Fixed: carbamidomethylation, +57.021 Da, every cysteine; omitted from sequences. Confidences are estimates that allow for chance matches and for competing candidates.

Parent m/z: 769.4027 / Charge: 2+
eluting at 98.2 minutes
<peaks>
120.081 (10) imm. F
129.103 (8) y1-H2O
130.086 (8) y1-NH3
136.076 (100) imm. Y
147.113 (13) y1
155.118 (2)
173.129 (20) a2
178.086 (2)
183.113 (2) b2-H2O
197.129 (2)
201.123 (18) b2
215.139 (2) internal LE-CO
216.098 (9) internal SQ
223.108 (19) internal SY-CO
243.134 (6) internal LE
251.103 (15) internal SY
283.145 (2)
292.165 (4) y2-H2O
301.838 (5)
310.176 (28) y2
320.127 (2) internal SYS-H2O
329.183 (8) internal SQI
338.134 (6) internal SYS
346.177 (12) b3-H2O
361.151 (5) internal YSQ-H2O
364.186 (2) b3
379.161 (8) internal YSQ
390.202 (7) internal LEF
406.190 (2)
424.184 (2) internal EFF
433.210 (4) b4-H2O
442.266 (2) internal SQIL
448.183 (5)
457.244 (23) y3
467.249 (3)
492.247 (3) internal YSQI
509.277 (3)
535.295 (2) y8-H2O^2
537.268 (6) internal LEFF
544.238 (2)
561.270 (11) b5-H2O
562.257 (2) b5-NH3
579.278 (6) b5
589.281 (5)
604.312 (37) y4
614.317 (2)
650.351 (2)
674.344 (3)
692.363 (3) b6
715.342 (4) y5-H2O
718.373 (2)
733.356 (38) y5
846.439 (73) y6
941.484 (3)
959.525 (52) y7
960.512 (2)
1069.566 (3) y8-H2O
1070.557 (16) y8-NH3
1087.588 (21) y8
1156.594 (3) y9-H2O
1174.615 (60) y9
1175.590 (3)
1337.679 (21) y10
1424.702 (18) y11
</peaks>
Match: LSYSQILEFFYK - secure
Chemical formula: C76H108N14O20 | Monoisotopic mass: 1536.7864 Da | Explained intensity: 93% | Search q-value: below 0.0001 | From protein: peptide-methionine (S)-S-oxide reductase (SMACR_09082, A0A8S8ZER9) | Protein positions: 101-112 | Precursor neutral mass: 1536.791 Da

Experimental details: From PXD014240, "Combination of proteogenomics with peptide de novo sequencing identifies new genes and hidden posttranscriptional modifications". Derived from Sordaria macrospora. Sample conditions: strain: R19027 (wild type); genotype: wild type; genome: PRJNA391581; material: mycelium; time: 7 days; medium: BMM liquid medium; method: trypsin digestion, pH 8. Protease: trypsin.